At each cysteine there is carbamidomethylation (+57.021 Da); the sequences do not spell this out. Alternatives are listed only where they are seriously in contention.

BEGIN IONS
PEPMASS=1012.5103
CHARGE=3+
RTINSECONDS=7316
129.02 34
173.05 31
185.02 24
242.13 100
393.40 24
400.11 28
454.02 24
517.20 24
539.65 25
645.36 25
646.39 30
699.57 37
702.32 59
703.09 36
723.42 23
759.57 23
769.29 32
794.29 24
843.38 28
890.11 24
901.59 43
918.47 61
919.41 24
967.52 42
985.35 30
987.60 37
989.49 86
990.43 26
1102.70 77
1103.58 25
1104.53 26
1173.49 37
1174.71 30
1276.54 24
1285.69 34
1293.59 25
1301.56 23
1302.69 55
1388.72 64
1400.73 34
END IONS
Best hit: LQLSDDKFSNADSLLSQALANSAELEQK
Estimated confidence: 0.90
Modified residues: none
Chemical formula: C129H211N35O49
Intensity explained: 45%
Backbone bonds with an ion: 9 of 27
Protein match: WIT1/2 N-terminal helical bundle domain-containing protein (LOC101256605, A0A3Q7I6K7)
Position in protein: 430-457
Precursor neutral mass: 3034.509 Da
Ion assignments: y1-H2O 129.02; b2 242.13; y4 517.20; y5 646.39; y8 918.47; y8 isotope 919.41; b18++ 967.52; y9 989.49; y9 isotope 990.43; y10 1102.70; y10 isotope 1103.58; y11 1173.49; y12 1301.56; y13 1388.72

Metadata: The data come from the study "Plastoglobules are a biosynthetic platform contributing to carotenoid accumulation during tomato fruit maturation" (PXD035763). Organism: Solanum lycopersicum. Conditions of this sample: strain: Micro-Tom; material: fruit plastoglobules. Cleavage enzyme: trypsin. The instrument in this experiment was Orbitrap Exploris 480. Fragment tolerance: 0.5 m/z.